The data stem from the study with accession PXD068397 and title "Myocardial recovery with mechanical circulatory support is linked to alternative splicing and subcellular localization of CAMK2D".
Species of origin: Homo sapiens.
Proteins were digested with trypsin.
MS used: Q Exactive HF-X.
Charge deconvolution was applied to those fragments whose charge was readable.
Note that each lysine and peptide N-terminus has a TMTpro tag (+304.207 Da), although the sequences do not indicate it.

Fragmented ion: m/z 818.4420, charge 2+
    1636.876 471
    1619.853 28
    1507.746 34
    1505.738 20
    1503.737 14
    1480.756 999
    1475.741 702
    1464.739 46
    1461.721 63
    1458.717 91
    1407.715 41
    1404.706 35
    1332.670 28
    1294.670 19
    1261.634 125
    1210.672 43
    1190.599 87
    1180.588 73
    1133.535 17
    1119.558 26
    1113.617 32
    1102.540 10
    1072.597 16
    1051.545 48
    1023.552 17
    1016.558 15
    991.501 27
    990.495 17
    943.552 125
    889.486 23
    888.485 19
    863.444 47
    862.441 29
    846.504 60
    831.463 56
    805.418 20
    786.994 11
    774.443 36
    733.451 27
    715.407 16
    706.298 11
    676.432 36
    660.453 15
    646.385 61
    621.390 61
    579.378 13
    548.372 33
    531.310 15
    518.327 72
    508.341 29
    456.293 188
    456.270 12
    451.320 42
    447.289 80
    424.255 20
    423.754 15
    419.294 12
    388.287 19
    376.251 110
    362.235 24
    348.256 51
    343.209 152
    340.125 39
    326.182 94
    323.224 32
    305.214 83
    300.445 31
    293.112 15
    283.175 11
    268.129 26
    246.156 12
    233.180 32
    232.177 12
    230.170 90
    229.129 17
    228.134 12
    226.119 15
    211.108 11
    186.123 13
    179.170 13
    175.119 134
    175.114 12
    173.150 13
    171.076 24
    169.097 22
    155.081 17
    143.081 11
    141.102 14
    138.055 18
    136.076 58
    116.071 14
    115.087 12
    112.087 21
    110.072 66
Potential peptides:
- AAAQQGGYEIPAR (prob. 99%)
Monoisotopic mass: 1634.8701 Da | Precursor mass error: -0.4 ppm | Matched intensity: 26% | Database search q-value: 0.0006 | Precursor neutral mass: 1634.869 Da | Stretches of unproven order: none
Fragment annotation:
* 456.293 = y(4)
* 343.209 = y(3)
* 175.119 = y(1)
* 376.251 = b(1)
* 326.182 = y(3)-NH3
* 305.214 = cleaved tag
* 447.289 = b(2)
* 1180.588 = b(9)
* 518.327 = b(3)
* 646.385 = b(4)
* 136.076 = Y immonium
* 831.463 = b(6)
* 348.256 = a(1)
* 1051.545 = b(8)
* 774.443 = b(5)
* 862.441 = y(8)
* 112.087 = R-NH3 immonium
* 805.418 = y(7)
* 888.485 = b(7)
* 1023.552 = a(8)
* 229.129 = y(2)-NH3
* 990.495 = y(9)
* 419.294 = a(2)
* 246.156 = y(2)